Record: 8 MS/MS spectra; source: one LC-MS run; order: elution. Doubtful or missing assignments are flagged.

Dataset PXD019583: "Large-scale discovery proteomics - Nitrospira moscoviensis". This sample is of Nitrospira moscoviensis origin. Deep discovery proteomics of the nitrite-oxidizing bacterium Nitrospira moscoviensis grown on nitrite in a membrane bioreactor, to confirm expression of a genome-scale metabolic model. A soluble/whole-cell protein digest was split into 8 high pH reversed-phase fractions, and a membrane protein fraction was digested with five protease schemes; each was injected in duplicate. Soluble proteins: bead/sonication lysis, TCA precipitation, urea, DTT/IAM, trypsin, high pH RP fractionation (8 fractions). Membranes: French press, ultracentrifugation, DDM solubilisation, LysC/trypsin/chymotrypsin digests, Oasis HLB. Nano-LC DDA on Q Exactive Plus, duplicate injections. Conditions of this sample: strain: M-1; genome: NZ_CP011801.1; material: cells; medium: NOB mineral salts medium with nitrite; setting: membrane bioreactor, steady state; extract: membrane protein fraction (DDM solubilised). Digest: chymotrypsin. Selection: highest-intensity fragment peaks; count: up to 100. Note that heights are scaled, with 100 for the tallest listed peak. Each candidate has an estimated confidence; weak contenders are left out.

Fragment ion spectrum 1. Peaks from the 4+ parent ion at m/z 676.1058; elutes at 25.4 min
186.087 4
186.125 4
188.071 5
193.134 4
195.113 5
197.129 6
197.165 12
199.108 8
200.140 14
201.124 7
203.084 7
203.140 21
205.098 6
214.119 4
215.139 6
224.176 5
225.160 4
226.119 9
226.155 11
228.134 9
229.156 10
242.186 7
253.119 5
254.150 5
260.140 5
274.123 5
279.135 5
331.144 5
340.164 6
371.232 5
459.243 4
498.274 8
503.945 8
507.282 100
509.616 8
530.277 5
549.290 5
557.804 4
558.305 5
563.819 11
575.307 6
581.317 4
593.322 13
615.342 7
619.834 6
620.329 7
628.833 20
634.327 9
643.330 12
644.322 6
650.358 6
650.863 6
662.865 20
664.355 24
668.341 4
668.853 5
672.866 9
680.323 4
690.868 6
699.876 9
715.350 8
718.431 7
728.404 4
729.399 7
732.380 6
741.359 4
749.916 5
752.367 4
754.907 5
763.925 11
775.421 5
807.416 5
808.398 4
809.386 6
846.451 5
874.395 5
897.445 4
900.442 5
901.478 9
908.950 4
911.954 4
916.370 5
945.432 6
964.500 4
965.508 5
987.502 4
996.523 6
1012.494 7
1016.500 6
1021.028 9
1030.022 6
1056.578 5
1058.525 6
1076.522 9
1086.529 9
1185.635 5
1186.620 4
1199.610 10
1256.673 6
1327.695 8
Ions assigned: 203.140 (y(2)) | 214.119 (int(AAA)) | 224.176 (b(2)-H2O) | 225.160 (b(2)-NH3) | 228.134 (b(4)-NH3^2) | 242.186 (b(2)) | 274.123 (int(MAA)) | 331.144 (int(QMA)) | 371.232 (b(3)) | 459.243 (int(KQMA)) | 509.616 (b(15)^3) | 549.290 (b(10)-NH3^2) | 557.804 (b(10)^2) | 558.305 (b(10)^2 M+1) | 593.322 (b(11)^2) | 619.834 (b(12)-H2O^2) | 620.329 (b(12)-NH3^2) | 628.833 (b(12)^2) | 664.355 (b(13)^2) | 668.341 (y(20)^3) | 728.404 (b(14)^2) | 754.907 (b(15)-H2O^2) | 763.925 (b(15)^2) | 775.421 (y(7)) | 846.451 (y(8)) | 1012.494 (b(20)-NH3^2) | 1021.028 (b(20)^2) | 1076.522 (y(10)) | 1185.635 (b(11)) | 1256.673 (b(12)) | 1327.695 (b(13))
Ranked matches: {"KLETARQESAAAAKAVDDANKQMAAL": "very strong, 99%"}
Mass error: +2.8 ppm | Order taken from the database: K1-L2, T4-R6, Q7-A10, K21-A24, A25-L26

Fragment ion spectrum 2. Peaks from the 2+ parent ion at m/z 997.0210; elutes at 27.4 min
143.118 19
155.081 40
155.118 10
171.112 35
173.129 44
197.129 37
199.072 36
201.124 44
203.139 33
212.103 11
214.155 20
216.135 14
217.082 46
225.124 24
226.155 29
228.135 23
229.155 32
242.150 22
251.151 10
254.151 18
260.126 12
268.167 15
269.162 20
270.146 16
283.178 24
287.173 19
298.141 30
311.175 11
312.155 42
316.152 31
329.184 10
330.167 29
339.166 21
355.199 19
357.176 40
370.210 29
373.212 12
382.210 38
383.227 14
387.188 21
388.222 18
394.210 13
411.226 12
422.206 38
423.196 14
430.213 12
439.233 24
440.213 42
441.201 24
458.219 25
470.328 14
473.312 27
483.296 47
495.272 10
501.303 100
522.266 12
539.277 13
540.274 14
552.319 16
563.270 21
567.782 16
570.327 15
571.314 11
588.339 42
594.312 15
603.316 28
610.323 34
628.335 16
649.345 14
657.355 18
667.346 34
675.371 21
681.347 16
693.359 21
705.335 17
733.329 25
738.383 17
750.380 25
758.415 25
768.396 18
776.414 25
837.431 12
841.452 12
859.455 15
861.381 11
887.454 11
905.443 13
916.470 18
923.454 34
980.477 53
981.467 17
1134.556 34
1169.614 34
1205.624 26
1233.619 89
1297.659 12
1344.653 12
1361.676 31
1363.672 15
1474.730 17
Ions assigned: 203.139 (y(2)) | 212.103 (int(GPG)) | 216.135 (b(2)) | 254.151 (int(PGV)) | 260.126 (int(SAT)) | 269.162 (b(3)-H2O) | 270.146 (b(3)-NH3) | 287.173 (b(3)) | 298.141 (int(DTV-H2O)) | 311.175 (int(GPGV)) | 312.155 (int(LDT-H2O)) | 316.152 (int(DTV)) | 330.167 (int(LDT)) | 357.176 (int(QLD)) | 370.210 (b(4)-H2O) | 373.212 (int(SATI)) | 382.210 (int(PGVQ)) | 387.188 (int(DTVA)) | 388.222 (b(4)) | 473.312 (a(5)) | 483.296 (b(5)-H2O) | 501.303 (b(5)) | 567.782 (b(12)^2) | 570.327 (b(6)-H2O) | 571.314 (b(6)-NH3) | 588.339 (b(6)) | 610.323 (int(PGVQLD)) | 657.355 (b(7)-H2O) | 675.371 (b(7)) | 681.347 (b(14)^2) | 758.415 (b(8)-H2O) | 776.414 (b(8)) | 859.455 (b(9)-CH4SO) | 905.443 (b(9)-H2O) | 923.454 (b(9)) | 980.477 (b(10)) | 1134.556 (b(12)) | 1169.614 (b(13)-CH4SO) | 1205.624 (a(13)) | 1233.619 (b(13)) | 1344.653 (b(14)-NH3) | 1361.676 (b(14))
Ranked matches: {"KSATISSTM[+15.9949]GPGVQLDTVAL at M+1": "very strong, 98%"}
Order taken from the database: K1-S2, P11-G12, L15-V18, A19-L20

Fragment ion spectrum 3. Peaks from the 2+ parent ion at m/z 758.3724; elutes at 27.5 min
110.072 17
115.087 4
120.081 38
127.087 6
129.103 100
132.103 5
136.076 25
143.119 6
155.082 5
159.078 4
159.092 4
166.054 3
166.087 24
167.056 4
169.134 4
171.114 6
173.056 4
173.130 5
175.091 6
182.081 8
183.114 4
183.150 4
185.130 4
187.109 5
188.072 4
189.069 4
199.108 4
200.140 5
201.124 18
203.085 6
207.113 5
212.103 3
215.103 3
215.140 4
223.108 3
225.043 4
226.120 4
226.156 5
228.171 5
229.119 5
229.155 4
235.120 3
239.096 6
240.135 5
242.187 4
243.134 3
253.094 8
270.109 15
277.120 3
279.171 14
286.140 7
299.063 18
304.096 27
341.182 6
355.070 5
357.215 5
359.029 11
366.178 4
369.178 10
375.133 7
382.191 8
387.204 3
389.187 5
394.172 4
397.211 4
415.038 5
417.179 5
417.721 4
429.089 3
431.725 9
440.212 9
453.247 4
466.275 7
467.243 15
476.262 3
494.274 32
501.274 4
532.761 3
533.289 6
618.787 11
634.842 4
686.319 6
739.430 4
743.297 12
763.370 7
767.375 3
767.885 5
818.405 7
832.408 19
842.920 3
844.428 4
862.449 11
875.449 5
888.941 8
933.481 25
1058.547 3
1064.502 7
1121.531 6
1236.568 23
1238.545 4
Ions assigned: 110.072 (immonium H) | 120.081 (immonium F) | 166.087 (y(1)) | 242.187 (b(2)) | 270.109 (int(PGD)) | 279.171 (y(2)) | 286.140 (int(DVA)) | 304.096 (int(MGD)) | 357.215 (b(3)) | 366.178 (int(LDH)) | 369.178 (int(PGDV)) | 375.133 (int(AMGD)) | 382.191 (b(7)^2) | 417.179 (int(DVAM)) | 431.725 (b(8)^2) | 440.212 (int(PGDVA)) | 466.275 (a(4)) | 467.243 (b(9)^2) | 476.262 (b(4)-H2O) | 494.274 (b(4)) | 532.761 (b(10)^2) | 618.787 (b(12)^2) | 763.370 (b(7)) | 844.428 (b(8)-H2O) | 862.449 (b(8)) | 933.481 (b(9)) | 1064.502 (b(10)) | 1121.531 (b(11)) | 1236.568 (b(12))
Ranked matches: {"KLDHPGDVAMGDLF at M+1": "very strong, 99%"}
Order taken from the database: K1-L2, P5-D7

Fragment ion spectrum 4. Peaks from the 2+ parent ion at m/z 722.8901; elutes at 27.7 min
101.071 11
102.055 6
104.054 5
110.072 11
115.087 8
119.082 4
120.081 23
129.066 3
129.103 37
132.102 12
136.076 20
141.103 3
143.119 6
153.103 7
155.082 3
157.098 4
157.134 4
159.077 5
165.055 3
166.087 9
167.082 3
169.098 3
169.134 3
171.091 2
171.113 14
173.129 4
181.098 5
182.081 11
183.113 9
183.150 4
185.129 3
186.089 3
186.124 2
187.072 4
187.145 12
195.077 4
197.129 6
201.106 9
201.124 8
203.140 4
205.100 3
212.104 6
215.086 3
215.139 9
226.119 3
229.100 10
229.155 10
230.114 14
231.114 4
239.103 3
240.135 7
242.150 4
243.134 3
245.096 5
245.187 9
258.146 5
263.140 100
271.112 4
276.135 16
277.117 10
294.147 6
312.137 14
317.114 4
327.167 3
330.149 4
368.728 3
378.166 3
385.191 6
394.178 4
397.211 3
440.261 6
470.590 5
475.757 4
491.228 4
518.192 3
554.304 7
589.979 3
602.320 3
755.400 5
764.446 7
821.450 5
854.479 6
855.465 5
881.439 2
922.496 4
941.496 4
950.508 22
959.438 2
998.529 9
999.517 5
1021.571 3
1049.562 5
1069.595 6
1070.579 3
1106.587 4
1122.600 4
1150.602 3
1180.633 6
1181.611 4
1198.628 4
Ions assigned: 101.071 (immonium Q) | 102.055 (immonium E) | 120.081 (immonium F) | 157.098 (a(2)) | 166.087 (y(1)) | 167.082 (b(2)-H2O) | 276.135 (y(2)-H2O) | 277.117 (y(2)-NH3) | 294.147 (y(2)) | 378.166 (y(3)-NH3) | 440.261 (b(4)) | 475.757 (b(9)^2) | 554.304 (b(5)) | 764.446 (b(7)) | 821.450 (b(8)) | 950.508 (b(9)) | 1049.562 (b(10)) | 1150.602 (b(11))
Ranked matches: {"SPVRNPLGEVTQF at M+1": "very strong, 99%"}
Order taken from the database: S1-R4, P6-L7

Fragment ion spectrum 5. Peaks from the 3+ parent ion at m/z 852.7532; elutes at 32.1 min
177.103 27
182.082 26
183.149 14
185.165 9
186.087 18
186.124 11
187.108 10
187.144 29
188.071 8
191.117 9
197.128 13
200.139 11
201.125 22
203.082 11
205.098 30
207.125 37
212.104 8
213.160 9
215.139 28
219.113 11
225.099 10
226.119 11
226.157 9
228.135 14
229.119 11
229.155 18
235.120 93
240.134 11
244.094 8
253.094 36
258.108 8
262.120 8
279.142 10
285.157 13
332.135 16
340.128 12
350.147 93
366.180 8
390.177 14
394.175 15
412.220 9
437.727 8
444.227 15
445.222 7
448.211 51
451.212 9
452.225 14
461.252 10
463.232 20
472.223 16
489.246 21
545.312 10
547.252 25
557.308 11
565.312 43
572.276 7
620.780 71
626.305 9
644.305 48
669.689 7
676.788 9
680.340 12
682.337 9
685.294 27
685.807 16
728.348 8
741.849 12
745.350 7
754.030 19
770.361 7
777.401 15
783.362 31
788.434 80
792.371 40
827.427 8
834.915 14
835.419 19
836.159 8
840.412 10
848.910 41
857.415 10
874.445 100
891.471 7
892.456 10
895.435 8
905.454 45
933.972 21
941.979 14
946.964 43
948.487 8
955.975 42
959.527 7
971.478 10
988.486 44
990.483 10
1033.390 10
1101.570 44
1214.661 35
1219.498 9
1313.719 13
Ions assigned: 182.082 (y(1)) | 225.099 (b(2)) | 244.094 (int(GAD)) | 340.128 (b(3)) | 350.147 (int(PHD)) | 366.180 (int(HDL)) | 448.211 (b(8)^2) | 463.232 (int(PHDL)) | 547.252 (y(4)) | 620.780 (b(11)^2) | 644.305 (y(5)) | 676.788 (b(12)-NH3^2) | 741.849 (b(13)^2) | 745.350 (y(6)) | 783.362 (b(14)-H2O^2) | 792.371 (b(14)^2) | 848.910 (b(15)^2) | 905.454 (b(16)^2) | 946.964 (b(17)-H2O^2) | 955.975 (b(17)^2)
Ranked matches: {"SHDRRGADVMDEITILTPHDLY at M+2": "very strong, 99%"}
Order taken from the database: S1-H2, R4-D8, V9-D11, E12-I13, H19-L21

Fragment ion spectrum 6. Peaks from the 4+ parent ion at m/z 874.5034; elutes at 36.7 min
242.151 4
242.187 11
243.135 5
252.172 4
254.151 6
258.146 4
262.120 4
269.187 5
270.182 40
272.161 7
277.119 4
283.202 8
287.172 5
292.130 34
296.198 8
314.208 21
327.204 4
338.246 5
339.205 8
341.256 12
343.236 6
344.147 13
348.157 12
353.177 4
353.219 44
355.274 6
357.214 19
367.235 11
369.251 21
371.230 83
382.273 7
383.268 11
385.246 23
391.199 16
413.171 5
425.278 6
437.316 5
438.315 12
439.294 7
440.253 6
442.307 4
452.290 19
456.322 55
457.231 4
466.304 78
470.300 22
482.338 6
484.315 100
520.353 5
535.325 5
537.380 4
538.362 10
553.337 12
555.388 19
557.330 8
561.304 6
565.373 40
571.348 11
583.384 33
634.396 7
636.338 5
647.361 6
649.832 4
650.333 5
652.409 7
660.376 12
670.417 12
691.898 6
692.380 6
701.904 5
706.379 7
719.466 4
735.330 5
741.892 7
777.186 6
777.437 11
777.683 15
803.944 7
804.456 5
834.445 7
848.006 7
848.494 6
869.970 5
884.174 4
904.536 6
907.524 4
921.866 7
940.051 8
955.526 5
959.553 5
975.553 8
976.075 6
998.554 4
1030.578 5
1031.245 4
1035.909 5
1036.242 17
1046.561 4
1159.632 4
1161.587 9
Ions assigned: 287.172 (b(3)) | 369.251 (y(4)-H2O) | 647.361 (b(6)) | 649.832 (b(12)^2) | 650.333 (b(12)^2 M+1) | 706.379 (b(13)^2) | 741.892 (b(14)^2) | 834.445 (b(16)^2) | 869.970 (b(17)^2) | 904.536 (y(18)-NH3^2) | 1035.909 (b(30)^3) | 1036.242 (b(30)^3 M+1) | 1046.561 (b(10)) | 1161.587 (b(11))
Ranked matches: {"AKSMTKSQIADHLAGKAGITKKGVVQILDDLAAL at M+3": "moderate, 75%"}

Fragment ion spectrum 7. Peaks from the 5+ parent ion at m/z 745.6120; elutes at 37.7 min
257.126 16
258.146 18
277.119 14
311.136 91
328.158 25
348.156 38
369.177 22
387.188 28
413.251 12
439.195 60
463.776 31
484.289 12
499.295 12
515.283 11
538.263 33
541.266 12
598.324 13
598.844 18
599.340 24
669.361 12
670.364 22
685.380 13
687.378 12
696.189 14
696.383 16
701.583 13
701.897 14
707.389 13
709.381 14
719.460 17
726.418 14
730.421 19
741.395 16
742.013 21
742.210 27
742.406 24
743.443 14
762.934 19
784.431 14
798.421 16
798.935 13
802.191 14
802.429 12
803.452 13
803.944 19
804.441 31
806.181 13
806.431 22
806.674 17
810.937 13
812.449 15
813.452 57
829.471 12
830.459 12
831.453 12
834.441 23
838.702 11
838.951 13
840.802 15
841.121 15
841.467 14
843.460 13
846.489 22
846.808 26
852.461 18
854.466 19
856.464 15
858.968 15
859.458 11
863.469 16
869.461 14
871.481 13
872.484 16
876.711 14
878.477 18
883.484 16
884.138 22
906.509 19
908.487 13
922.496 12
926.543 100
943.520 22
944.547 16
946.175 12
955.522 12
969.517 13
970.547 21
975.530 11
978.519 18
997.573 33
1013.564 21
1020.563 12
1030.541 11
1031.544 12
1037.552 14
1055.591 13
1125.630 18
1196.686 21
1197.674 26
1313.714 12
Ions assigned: 258.146 (b(2)) | 369.177 (b(3)-H2O) | 387.188 (b(3)) | 515.283 (b(4)) | 598.324 (b(5)-H2O) | 599.340 (b(12)^2) | 669.361 (b(6)-H2O) | 670.364 (b(6)-H2O M+1) | 687.378 (b(6)) | 726.418 (y(7)-NH3) | 742.013 (precursor-NH3^5) | 742.210 (precursor-NH3^5 M+1) | 742.406 (precursor-NH3^5 M+2) | 743.443 (y(7)) | 804.441 (y(22)^3) | 854.466 (b(8)-NH3) | 871.481 (b(8)) | 872.484 (y(8)) | 943.520 (y(9)) | 1013.564 (b(10)) | 1197.674 (b(12))
Ranked matches: {"EKEKTAIAAALADAENRARDLTAKLEAEQNKVAAL at M+1": "strong, 85%"}
Order taken from the database: E1-K2, T5-A6, I7-A8, L11-A12, A14-E26, Q29-L35

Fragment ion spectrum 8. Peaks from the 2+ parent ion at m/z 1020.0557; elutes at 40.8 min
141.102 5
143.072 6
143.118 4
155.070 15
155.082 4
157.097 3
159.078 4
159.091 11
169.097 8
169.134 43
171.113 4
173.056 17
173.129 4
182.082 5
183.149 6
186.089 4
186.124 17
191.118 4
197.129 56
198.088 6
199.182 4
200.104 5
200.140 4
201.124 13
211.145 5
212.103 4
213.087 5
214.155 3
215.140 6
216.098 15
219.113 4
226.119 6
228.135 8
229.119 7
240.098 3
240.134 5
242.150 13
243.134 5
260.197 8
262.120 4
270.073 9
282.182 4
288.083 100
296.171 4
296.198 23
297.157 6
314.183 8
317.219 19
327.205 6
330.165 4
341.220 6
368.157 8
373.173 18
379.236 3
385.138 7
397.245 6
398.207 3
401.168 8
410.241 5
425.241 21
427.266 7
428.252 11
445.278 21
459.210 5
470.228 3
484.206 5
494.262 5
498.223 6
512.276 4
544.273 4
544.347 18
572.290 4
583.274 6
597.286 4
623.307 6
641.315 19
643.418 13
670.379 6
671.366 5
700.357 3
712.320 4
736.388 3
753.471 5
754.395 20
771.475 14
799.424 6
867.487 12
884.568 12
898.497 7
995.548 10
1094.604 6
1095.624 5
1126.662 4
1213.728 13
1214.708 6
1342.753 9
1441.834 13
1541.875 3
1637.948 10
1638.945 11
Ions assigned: 173.056 (b(2)) | 260.197 (y(2)) | 270.073 (b(3)-H2O) | 288.083 (b(3)) | 296.198 (int(PVV)) | 314.183 (int(QGK)) | 317.219 (y(3)) | 327.205 (int(QVV)) | 330.165 (int(SEI)) | 341.220 (int(IQV)) | 373.173 (a(4)) | 401.168 (b(4)) | 425.241 (int(DIPV)) | 427.266 (y(4)-H2O) | 428.252 (y(4)-NH3) | 445.278 (y(4)) | 459.210 (int(ESEI)) | 470.228 (a(5)) | 498.223 (b(5)) | 512.276 (int(PVVES)) | 544.347 (y(5)) | 597.286 (b(6)) | 641.315 (int(PVVESE)) | 643.418 (y(6)) | 771.475 (y(7)) | 884.568 (y(8)) | 1213.728 (y(11)) | 1342.753 (y(12)) | 1441.834 (y(13)) | 1637.948 (y(15)) | 1638.945 (y(15) M+1)
Ranked matches: {"DGDIPVVESEIIQVVQGKL at M+1": "strong, 90%"}
Order taken from the database: D1-G2, S9-I11, K18-L19